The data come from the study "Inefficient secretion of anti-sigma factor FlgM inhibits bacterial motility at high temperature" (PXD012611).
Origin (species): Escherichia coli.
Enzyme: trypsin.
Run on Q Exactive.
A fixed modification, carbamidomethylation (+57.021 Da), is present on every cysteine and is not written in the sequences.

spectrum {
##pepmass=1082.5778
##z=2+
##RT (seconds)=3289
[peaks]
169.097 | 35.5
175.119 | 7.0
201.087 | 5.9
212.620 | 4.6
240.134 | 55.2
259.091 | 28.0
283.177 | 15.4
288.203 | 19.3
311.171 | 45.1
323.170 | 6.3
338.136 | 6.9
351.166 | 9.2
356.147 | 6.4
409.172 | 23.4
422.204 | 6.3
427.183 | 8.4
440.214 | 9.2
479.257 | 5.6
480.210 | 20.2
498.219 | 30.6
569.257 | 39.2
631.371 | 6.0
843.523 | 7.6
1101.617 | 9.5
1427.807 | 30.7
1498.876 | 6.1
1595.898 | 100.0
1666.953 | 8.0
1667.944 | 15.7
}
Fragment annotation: 175.119 (y1), 288.203 (y2), 631.371 (y5), 843.523 (y7), 1101.617 (y9), 1427.807 (y12), 1595.898 (y14), 1666.953 (y15), 259.091 (b2), 356.147 (b3), 427.183 (b4), 498.219 (b5), 569.257 (b6), 338.136 (b3-H2O), 409.172 (b4-H2O), 480.210 (b5-H2O), 169.097 (int. PA), 240.134 (int. PAA), 311.171 (int. PAAA), 1667.944 (y15 13C)
Top hit: EEPAAAPAPTKEEVLLTEIR
Confidence in the match: 0.99
Calculated mass: 2163.1423 Da; Mass error: -0.6 ppm; Share of listed intensity explained: 88%; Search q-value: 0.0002; Protein: Large-conductance mechanosensitive channel (mscL, P0A743); Taxon: Escherichia coli; Measured neutral mass: 2163.141 Da; Residues the ladder does not order: P7-A8, P9-K11, V14-L15, L16-E18